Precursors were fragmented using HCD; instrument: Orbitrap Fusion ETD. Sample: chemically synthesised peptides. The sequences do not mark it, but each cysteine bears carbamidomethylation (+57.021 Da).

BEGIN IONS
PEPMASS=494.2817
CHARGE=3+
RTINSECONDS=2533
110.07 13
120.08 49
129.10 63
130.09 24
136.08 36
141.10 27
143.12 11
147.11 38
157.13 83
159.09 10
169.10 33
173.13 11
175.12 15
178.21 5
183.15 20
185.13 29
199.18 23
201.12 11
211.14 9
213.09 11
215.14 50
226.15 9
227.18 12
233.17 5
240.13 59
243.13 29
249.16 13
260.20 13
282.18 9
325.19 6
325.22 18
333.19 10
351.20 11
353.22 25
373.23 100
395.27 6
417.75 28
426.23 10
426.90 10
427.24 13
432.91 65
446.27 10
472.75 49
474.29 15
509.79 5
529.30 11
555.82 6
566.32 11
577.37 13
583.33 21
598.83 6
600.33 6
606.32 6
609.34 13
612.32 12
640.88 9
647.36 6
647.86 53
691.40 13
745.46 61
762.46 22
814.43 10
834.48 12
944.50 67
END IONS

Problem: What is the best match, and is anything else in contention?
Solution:
  AIPAALPTYHLWK	0.99

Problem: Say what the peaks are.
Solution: {"110.07": "immonium H", "129.10": "y1-H2O", "130.09": "y1-NH3", "136.08": "immonium Y", "147.11": "y1", "157.13": "a2", "159.09": "immonium W", "185.13": "b2", "240.13": "int(PAA)", "282.18": "b3", "325.22": "a4", "333.19": "y2", "353.22": "b4", "432.91": "y11+++", "446.27": "y3", "472.75": "y7++", "529.30": "y8++", "583.33": "y4", "600.33": "y10++", "612.32": "int(PTYHL)", "944.50": "y7"}